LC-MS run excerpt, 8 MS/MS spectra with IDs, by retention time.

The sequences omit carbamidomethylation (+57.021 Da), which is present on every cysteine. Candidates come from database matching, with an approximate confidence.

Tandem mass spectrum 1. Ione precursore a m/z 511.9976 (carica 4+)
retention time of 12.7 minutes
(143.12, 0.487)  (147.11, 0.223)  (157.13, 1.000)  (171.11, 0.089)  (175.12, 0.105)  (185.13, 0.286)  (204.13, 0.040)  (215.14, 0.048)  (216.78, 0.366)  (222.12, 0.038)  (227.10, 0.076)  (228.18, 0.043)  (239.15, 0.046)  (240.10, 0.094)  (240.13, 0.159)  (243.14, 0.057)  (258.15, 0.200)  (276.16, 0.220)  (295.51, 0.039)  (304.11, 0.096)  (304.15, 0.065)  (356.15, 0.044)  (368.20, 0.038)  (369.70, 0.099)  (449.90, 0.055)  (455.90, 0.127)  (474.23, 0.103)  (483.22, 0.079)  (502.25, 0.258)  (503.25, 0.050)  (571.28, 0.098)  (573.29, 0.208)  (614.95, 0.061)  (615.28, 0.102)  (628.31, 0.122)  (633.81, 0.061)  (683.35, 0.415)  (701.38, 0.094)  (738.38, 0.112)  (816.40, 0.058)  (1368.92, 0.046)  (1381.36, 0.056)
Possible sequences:
- ALEQKDEASEQDKAPEEK | 0.90
Peaks accounted for:
* 147.11 = y1
* 157.13 = a2
* 185.13 = b2
* 215.14 = int(LE-CO)
* 227.10 = int(PE)
* 243.14 = int(LE)
* 258.15 = y2-H2O
* 276.16 = y2
* 356.15 = int(PEE)
* 502.25 = y4
* 573.29 = y5
* 615.28 = b11^2+
* 701.38 = y6
* 816.40 = y7

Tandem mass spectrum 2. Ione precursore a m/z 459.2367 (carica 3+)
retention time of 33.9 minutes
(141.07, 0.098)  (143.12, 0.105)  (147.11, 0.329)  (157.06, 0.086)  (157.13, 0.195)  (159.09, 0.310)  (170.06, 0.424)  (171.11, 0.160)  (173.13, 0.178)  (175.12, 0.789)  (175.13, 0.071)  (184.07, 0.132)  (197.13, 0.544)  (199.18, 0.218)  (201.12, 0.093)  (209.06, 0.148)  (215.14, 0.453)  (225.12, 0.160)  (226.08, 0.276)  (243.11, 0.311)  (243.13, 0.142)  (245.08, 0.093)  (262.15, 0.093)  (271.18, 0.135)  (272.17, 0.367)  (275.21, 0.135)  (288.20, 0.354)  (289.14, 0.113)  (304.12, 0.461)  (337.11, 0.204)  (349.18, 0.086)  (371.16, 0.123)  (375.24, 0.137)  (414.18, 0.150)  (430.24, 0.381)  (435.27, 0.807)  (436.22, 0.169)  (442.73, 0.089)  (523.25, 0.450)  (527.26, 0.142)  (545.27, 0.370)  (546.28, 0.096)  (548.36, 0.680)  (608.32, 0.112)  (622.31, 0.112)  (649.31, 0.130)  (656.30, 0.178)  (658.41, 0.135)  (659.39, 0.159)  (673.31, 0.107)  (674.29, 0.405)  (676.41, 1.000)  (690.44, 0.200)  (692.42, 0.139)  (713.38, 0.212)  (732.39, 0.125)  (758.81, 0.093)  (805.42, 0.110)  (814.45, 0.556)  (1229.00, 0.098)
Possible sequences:
- EFHIVQVSSSSR | 0.90
Peaks accounted for:
* 175.12 = y1
* 262.15 = y2
* 349.18 = y3
* 414.18 = b3
* 436.22 = y4
* 523.25 = y5
* 527.26 = b4
* 608.32 = b5-H2O
* 622.31 = y6

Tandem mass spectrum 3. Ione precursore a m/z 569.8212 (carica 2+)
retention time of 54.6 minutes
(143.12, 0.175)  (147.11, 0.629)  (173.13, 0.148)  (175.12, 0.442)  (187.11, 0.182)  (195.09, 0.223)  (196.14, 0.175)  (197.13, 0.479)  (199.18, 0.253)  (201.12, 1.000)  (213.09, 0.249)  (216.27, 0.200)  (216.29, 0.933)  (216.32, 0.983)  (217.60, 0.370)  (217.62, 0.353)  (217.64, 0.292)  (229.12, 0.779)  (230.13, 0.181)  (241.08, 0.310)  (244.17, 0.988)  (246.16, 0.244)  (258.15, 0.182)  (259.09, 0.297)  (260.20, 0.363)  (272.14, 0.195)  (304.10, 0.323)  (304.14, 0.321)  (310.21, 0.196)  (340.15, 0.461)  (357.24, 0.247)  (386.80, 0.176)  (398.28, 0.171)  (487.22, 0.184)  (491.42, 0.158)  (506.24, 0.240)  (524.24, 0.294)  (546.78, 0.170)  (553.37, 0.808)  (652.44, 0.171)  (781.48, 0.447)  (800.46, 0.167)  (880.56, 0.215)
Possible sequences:
- EEVEVPVLPK | 0.99
Peaks accounted for:
* 147.11 = y1
* 241.08 = b2-H2O
* 244.17 = y2
* 259.09 = b2
* 310.21 = int(PVL)
* 340.15 = b3-H2O
* 357.24 = y3
* 553.37 = y5
* 652.44 = y6
* 781.48 = y7
* 880.56 = y8

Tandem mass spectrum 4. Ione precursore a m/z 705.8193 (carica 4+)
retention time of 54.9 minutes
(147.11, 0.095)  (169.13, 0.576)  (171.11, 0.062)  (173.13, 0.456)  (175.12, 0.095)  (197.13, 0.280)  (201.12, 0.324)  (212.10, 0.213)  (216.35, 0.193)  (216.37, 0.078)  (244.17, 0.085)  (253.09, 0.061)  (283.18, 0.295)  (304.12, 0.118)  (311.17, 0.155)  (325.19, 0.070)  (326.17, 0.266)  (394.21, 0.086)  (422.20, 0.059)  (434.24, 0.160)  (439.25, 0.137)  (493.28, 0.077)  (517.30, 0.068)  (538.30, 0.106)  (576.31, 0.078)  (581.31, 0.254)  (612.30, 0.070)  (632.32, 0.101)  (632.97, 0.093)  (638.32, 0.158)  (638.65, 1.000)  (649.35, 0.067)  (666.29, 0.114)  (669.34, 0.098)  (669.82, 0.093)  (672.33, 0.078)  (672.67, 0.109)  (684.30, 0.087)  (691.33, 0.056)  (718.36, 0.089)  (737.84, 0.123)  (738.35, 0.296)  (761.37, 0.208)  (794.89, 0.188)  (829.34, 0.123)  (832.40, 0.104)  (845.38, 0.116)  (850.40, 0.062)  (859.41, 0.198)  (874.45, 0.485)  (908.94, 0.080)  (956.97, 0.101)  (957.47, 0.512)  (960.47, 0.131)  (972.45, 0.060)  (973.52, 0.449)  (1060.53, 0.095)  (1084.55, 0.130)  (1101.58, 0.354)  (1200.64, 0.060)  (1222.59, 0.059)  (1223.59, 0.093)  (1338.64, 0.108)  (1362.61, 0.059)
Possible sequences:
- QATYGYYLGNPTEFQDTSDHHTFK | 0.90
Peaks accounted for:
* 147.11 = y1
* 326.17 = y5-H2O^2+
* 666.29 = b6-H2O
* 669.34 = y5
* 684.30 = b6
* 829.34 = b7-H2O
* 845.38 = y14^2+
* 972.45 = y8
* 1362.61 = y11
Further peaks fit a co-eluting peptide: GGPVQVLEDQELK, 2+, precursor 706.38. Ions: b3 212.10, b4 311.17, y4 517.30, y5 632.32, y6 761.37, y7 874.45, y8 973.52, y9 1101.58, y10 1200.64

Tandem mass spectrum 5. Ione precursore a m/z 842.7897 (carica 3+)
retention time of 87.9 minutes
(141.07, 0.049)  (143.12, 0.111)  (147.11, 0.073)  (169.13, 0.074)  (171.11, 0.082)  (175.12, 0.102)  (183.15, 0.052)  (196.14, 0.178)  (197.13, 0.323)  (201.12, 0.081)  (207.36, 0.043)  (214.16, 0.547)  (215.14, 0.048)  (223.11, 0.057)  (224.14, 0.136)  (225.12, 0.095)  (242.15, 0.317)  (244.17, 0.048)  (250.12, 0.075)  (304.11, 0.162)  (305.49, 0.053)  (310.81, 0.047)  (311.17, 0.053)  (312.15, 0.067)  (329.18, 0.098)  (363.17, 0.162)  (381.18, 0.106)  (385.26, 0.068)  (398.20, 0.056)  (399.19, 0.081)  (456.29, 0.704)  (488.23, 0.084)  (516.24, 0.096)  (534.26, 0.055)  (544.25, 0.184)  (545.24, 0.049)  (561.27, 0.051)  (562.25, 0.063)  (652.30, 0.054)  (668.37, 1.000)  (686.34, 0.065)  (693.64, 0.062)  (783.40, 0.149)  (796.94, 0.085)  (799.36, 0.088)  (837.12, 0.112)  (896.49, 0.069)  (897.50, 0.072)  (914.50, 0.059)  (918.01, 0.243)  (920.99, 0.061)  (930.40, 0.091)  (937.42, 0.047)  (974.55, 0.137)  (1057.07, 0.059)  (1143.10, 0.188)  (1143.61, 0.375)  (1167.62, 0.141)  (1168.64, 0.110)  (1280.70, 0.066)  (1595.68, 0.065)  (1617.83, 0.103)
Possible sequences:
- QLSSYIGSVRPLVTELDPDAPIR | 0.90
Peaks accounted for:
* 143.12 = int(IG-CO)
* 171.11 = int(IG)
* 175.12 = y1
* 201.12 = int(LS)
* 214.16 = a2
* 224.14 = b2-H2O
* 225.12 = b2-NH3
* 242.15 = b2
* 311.17 = b3-H2O
* 312.15 = b3-NH3
* 329.18 = b3
* 381.18 = int(PDAP)
* 385.26 = y3
* 398.20 = b4-H2O
* 399.19 = b4-NH3
* 456.29 = y4
* 561.27 = b5-H2O
* 562.25 = b5-NH3
* 668.37 = y6
* 783.40 = y7
* 837.12 = precursor-NH3^3+
* 896.49 = y8
* 897.50 = y8 isotope
* 918.01 = y17^2+
* 920.99 = b17-H2O^2+
* 974.55 = y18^2+
* 1143.10 = y21^2+
* 1143.61 = y21^2+ isotope
* 1167.62 = b22-H2O^2+

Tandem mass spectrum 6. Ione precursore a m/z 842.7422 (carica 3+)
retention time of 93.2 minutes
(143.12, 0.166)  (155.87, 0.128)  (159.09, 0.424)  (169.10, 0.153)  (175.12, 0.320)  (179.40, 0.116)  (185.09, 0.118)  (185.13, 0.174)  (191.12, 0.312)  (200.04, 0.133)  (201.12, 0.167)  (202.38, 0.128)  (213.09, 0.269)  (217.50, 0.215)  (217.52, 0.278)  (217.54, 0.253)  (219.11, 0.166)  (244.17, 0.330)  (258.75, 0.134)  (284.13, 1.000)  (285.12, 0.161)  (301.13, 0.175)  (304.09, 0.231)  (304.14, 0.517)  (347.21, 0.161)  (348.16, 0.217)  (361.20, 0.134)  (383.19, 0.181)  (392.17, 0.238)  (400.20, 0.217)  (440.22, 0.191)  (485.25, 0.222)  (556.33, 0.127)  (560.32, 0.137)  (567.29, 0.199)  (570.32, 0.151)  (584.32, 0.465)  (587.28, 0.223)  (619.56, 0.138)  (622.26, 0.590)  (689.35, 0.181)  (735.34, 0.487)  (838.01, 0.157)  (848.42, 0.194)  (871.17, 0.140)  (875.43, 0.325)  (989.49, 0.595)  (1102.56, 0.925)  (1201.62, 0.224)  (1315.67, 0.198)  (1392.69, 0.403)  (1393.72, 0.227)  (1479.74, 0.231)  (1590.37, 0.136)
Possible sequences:
- DPAVGFMETVSPGYSIHTYLWR | 0.90
Peaks accounted for:
* 159.09 = W immonium
* 175.12 = y1
* 185.09 = a2
* 213.09 = b2
* 284.13 = b3
* 361.20 = y2
* 383.19 = b4
* 440.22 = b5
* 587.28 = b6
* 1479.74 = y12
Further peaks fit a co-eluting peptide: AIWNVINWENVTAR, 2+, precursor 843.44. Ions: b2 185.13, y3 347.21, y5 560.32, b5 584.32, y7 875.43, y9 1102.56, y11 1315.67

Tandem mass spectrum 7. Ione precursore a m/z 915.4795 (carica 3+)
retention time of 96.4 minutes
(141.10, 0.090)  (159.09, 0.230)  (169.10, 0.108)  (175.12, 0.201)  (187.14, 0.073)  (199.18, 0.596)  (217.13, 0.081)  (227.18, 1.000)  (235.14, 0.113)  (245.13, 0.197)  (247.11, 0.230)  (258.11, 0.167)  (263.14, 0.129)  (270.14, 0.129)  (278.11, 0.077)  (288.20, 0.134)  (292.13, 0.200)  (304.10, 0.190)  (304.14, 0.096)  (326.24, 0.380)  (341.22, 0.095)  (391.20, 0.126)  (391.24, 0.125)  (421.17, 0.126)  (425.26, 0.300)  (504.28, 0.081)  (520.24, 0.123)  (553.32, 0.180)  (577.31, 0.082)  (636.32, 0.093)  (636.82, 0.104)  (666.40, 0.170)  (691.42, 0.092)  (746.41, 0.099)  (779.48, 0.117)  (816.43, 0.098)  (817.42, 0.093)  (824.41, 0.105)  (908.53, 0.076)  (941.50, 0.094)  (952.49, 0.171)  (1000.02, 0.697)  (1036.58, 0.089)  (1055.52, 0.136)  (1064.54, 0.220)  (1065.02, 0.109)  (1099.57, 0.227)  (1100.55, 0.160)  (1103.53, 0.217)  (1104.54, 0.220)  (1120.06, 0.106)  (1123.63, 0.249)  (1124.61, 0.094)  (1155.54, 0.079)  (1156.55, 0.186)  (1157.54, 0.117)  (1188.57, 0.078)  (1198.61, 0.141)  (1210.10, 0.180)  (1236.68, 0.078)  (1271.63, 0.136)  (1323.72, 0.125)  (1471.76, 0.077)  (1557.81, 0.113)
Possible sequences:
- LIVYQEPAEGSSFSLSQEILQHLR | 0.99
Peaks accounted for:
* 141.10 = int(PA-CO)
* 169.10 = int(PA)
* 175.12 = y1
* 199.18 = a2
* 227.18 = b2
* 235.14 = int(VY-CO)
* 258.11 = int(QE)
* 263.14 = int(VY)
* 288.20 = y2
* 292.13 = int(YQ)
* 326.24 = b3
* 391.20 = int(VYQ)
* 421.17 = int(YQE)
* 425.26 = y3
* 520.24 = int(VYQE)
* 553.32 = y4
* 666.40 = y5
* 746.41 = b6
* 779.48 = y6
* 908.53 = y7
* 1000.02 = y18^2+
* 1036.58 = y8
* 1055.52 = y19-H2O^2+
* 1064.54 = y19^2+
* 1100.55 = b10
* 1120.06 = y20-NH3^2+
* 1123.63 = y9
* 1210.10 = y21^2+
* 1236.68 = y10
* 1323.72 = y11
* 1557.81 = y13

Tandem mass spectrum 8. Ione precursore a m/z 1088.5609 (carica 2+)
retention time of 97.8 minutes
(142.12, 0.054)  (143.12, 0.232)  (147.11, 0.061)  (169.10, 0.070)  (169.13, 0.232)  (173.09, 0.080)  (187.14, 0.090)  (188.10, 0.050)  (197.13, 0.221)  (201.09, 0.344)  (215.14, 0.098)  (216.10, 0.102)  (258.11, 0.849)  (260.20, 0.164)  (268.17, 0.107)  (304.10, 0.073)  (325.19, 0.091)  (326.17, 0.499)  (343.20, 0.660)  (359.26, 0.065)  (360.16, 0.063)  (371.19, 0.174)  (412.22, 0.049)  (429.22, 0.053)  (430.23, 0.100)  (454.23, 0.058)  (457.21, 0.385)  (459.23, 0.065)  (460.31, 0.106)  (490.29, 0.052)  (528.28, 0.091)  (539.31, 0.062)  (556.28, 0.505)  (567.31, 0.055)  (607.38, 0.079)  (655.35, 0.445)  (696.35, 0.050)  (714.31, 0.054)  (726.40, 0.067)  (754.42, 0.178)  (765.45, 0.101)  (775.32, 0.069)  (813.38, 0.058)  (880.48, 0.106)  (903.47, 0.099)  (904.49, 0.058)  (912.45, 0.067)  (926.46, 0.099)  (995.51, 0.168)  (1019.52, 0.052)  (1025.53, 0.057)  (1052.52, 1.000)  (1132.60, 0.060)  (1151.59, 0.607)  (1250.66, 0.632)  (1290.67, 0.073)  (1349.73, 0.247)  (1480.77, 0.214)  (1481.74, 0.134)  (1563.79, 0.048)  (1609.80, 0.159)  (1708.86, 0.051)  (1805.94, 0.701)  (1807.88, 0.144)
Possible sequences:
- AEGIPVEMVVVGDDSAFTVLK | 0.99
Peaks accounted for:
* 147.11 = y1
* 169.13 = int(PV-CO)
* 173.09 = a2
* 197.13 = int(PV)
* 201.09 = b2
* 258.11 = b3
* 260.20 = y2
* 268.17 = int(GIP)
* 326.17 = int(PVE)
* 343.20 = a4
* 359.26 = y3
* 360.16 = int(VEM)
* 371.19 = b4
* 457.21 = int(PVEM)
* 459.23 = int(VEMV)
* 460.31 = y4
* 556.28 = int(PVEMV)
* 567.31 = b6
* 607.38 = y5
* 655.35 = int(PVEMVV)
* 696.35 = b7
* 765.45 = y7
* 880.48 = y8
* 903.47 = y17^2+
* 926.46 = b9
* 995.51 = y9
* 1025.53 = b10
* 1052.52 = y10
* 1151.59 = y11
* 1250.66 = y12
* 1349.73 = y13
* 1480.77 = y14
* 1609.80 = y15
* 1805.94 = y17

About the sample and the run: The analysed material came from Bos taurus. The proteins were cleaved with trypsin. The peptide ions were fragmented by HCD; the mass spectrometer was Q Exactive HF.